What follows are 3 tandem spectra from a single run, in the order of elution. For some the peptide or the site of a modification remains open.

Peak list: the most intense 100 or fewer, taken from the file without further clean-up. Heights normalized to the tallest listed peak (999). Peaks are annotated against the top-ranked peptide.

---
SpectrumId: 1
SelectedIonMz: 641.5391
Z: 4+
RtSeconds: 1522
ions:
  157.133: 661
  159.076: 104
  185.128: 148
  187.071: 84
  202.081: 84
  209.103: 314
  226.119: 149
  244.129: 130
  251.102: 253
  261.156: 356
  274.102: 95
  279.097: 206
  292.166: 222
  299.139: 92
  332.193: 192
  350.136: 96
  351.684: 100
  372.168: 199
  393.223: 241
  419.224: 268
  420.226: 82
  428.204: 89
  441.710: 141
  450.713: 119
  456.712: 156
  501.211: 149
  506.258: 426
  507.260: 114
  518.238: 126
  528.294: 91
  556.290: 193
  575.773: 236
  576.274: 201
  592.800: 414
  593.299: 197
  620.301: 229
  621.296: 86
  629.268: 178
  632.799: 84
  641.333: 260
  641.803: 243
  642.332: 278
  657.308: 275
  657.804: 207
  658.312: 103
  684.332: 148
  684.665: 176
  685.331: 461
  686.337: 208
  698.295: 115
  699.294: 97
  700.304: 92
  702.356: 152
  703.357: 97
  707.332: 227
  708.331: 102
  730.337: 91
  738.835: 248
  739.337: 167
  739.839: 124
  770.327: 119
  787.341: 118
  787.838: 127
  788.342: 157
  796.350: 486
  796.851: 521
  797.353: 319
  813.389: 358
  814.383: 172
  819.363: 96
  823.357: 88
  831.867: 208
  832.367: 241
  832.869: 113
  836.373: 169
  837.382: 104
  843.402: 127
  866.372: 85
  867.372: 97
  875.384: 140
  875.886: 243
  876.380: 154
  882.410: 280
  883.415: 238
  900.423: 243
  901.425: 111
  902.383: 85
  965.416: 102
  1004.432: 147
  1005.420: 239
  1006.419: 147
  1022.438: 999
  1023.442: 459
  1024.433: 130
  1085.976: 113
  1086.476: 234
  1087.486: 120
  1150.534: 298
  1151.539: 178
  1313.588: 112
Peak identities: 261.156 [y2 +NK]; 332.193 [y3 +A]; 419.224 [y4 +S]; 506.258 [y5 +S]; 620.301 [y6 +N]; 707.332 [y7 +S]; 836.373 [y8 +E]; 965.416 [y9 +E]; 1022.438 [y10 +G]; 1150.534 [y11 +K]; 575.773 [y11++]; 1313.588 [y12 +Y]; 657.308 [y12++]; 738.835 [y13++ +Y]; 796.350 [y14++ +D]; 831.867 [y15++ +A]; 875.384 [y16++ +S]; 185.128 [b2 +AI]; 393.223 [b4 +AH]; 556.290 [b5 +Y]; 685.331 [b6 +E]; 813.389 [b7 +Q]; 900.423 [b8 +S]; 450.713 [b8++]; 1086.476 [b10 +AD]; 244.129 [y2-NH3]; 1004.432 [y10-H2O]; 1005.420 [y10-NH3]; 787.341 [y14-H2O++]; 787.838 [y14-NH3++]; 823.357 [y15-NH3++]; 866.372 [y16-H2O++]; 882.410 [b8-H2O]; 441.710 [b8-H2O++]; 698.295 [b12-NH3++]; 157.133 [a2]; 528.294 [a5]; 159.076 [int SA]; 187.071 [int AD]; 202.081 [int SN]; 209.103 [int AH]; 251.102 [int DY-CO]; 274.102 [int SAD]; 279.097 [int DY]; 292.166 [int YK]; 350.136 [int ADY]; 372.168 [int AHY]; 501.211 [int AHYE]; 420.226 [y4 M+1]; 507.260 [y5 M+1]; 576.274 [y11++ M+1]; 686.337 [b6 M+1]; 708.331 [y7 M+1]; 739.337 [y13++ M+1]; 739.839 [y13++ M+2]; 788.342 [y14-NH3++ M+1]; 796.851 [y14++ M+1]; 797.353 [y14++ M+2]; 832.367 [y15++ M+1]; 832.869 [y15++ M+2]; 837.382 [y8 M+1]; 875.886 [y16++ M+1]; 876.380 [y16++ M+2]; 883.415 [b8-H2O M+1]; 901.425 [b8 M+1]; 1006.419 [y10-NH3 M+1]; 1023.442 [y10 M+1]; 1087.486 [b10 M+1]; 1151.539 [y11 M+1]
Top candidate: AIAHYEQSADYYKGEESNSSANK selected as M+1 (good, 90%)

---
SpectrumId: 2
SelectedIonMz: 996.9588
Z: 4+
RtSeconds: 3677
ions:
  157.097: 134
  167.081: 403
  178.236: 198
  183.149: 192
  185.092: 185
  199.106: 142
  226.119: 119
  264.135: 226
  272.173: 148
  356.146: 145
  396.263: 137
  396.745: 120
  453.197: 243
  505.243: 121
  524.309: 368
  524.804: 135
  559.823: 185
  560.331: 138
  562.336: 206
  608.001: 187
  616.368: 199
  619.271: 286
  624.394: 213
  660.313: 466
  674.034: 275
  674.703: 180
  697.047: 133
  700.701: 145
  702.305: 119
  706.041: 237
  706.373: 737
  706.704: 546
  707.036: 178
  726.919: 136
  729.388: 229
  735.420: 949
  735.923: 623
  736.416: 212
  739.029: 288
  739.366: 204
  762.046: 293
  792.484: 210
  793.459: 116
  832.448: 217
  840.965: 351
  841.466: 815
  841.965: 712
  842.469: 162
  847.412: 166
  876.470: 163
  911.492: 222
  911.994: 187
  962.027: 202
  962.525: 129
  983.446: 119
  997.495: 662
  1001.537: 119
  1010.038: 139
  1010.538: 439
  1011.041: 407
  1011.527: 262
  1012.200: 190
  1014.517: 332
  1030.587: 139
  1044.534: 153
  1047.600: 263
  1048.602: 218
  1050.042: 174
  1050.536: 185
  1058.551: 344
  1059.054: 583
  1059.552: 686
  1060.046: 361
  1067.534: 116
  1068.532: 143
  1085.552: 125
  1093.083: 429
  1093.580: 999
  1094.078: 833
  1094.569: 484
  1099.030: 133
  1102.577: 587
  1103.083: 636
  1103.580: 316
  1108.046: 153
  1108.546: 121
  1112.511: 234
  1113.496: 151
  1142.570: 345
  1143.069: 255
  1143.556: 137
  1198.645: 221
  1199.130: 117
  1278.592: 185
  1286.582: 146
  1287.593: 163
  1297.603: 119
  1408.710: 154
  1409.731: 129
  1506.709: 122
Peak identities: 272.173 [y2 +PR]; 624.394 [y5 +PVR]; 792.484 [y7 +PA]; 396.745 [y7++]; 1047.600 [y10 +PAS]; 524.309 [y10++]; 559.823 [y11++ +A]; 616.368 [y12++ +L]; 735.420 [y14++ +HT]; 840.965 [y16++ +PN]; 1059.054 [y20++]; 706.373 [y20+++]; 1030.587 [y10-NH3]; 726.919 [y14-NH3++]; 832.448 [y16-NH3++]; 1010.038 [y20-H3PO4++]; 1050.042 [y20-H2O++]; 396.263 [b4-H3PO4]; 660.313 [b6-H3PO4]; 983.446 [b9-H3PO4]; 1112.511 [b10-H3PO4]; 1506.709 [b14-H3PO4]; 356.146 [int PEE]; 453.197 [int PPEE]; 706.704 [y20+++ M+1]; 707.036 [y20+++ M+2]; 735.923 [y14++ M+1]; 1048.602 [y10 M+1]; 1050.536 [y20-H2O++ M+1]; 1059.552 [y20++ M+1]; 1060.046 [y20++ M+2]
Top candidate: IAKT[Phospho]PS[Phospho]PPEEPSPLPS[Phospho]PTAS[Phospho]PNHTLAPASPAPVRPR (tentative, 55%) / IAKT[Phospho]PS[Phospho]PPEEPS[Phospho]PLPSPTAS[Phospho]PNHTLAPASPAPVRPR (speculative, 15%) / IAKT[Phospho]PS[Phospho]PPEEPSPLPS[Phospho]PT[Phospho]ASPNHTLAPASPAPVRPR (speculative, 5%) / none of these (speculative, 25%)
Same sequence; the site is what is uncertain.

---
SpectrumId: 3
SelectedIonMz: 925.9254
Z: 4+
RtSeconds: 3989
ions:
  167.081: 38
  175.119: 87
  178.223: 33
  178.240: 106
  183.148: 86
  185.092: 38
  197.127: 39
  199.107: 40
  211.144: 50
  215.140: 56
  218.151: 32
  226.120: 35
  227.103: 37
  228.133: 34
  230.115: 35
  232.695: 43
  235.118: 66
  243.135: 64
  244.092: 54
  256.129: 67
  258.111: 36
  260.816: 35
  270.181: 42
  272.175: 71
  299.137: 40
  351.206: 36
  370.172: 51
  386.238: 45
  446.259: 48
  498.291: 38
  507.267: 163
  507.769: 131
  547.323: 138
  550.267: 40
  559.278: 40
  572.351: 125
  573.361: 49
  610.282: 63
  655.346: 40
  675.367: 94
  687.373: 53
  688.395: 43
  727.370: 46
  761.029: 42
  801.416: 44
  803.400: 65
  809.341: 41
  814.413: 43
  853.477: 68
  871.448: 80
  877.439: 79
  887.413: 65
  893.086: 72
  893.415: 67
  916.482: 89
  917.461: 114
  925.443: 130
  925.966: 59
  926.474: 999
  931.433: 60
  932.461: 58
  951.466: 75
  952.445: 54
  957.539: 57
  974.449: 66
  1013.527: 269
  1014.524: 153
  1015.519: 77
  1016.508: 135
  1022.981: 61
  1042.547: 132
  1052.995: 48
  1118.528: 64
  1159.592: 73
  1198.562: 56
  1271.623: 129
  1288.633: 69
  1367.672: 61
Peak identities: 218.151 [y2 +AK]; 386.238 [y4 +PA]; 916.482 [y10]; 1013.527 [y11 +P]; 507.267 [y11++]; 1288.633 [y14 +SST]; 801.416 [y17++ +SIL]; 270.181 [b3 +VGI]; 498.291 [b5 +VE]; 228.133 [y5-H2O++]; 1271.623 [y14-NH3]; 1042.547 [y23-H2O++]; 256.129 [int APS]; 507.769 [y11++ M+1]; 1014.524 [y11 M+1]; 1015.519 [y11 M+2]
Top candidate: VGIVEPS[Phospho]SATSGDSDDAAPSSSSILSSTPPSASTSPAAK selected as M+2 (speculative, 10%) / VGIVEPSS[Phospho]ATSGDSDDAAPSSSSILSSTPPSASTSPAAK selected as M+2 (speculative, 10%) / VGIVEPSSATS[Phospho]GDSDDAAPSSSSILSSTPPSASTSPAAK selected as M+2 (speculative, 10%) / VGIVEPSSAT[Phospho]SGDSDDAAPSSSSILSSTPPSASTSPAAK selected as M+2 (speculative, 5%) / none of these (fair, 65%)
Same sequence; the site is what is uncertain.

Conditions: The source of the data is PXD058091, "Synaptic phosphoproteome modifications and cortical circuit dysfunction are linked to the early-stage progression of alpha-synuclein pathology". The sample under study is from Mus musculus. The peptides come from proteins digested with trypsin. Precursors were fragmented using HCD; instrument: Orbitrap Fusion Lumos.